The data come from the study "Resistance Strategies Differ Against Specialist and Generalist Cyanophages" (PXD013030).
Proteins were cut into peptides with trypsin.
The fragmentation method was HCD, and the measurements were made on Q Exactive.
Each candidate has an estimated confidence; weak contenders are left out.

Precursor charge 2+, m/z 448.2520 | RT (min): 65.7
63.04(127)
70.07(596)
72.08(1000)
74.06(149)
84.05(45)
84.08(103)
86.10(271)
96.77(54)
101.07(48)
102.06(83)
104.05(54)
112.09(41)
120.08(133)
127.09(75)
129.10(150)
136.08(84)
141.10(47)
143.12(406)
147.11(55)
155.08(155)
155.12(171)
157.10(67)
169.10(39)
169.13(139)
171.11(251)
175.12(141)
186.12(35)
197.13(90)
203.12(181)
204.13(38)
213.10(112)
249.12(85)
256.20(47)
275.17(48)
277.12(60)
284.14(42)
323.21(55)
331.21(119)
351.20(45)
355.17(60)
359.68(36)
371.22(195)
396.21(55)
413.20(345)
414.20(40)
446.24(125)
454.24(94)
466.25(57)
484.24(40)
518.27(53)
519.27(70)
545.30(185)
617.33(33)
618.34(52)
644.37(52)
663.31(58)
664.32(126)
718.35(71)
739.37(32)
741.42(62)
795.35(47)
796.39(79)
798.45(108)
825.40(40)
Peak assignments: y1 +R at 175.12, y3 +GV at 331.21, y4 +N(deam) at 446.24, y5 +V at 545.30, y6 +V at 644.37, y7 +P at 741.42, y7^2 at 371.22, y8 +G at 798.45, b2 +PG at 155.08, b4 +PV at 351.20, a2 at 127.09, a4 at 323.21, imm P at 70.07, imm V at 72.08, imm R-17 at 112.09
Candidate peptides:
1. PGPVVN(deam)GVR - 0.98
Modified residues: deamidation on N6
Elemental formula: C39H66N12O12
Theoretical neutral mass: 894.4923 Da
Intensity explained: 39%
Bonds covered: 7 of 8
Observed mass: 894.489 Da
Order taken from the database: G7-V8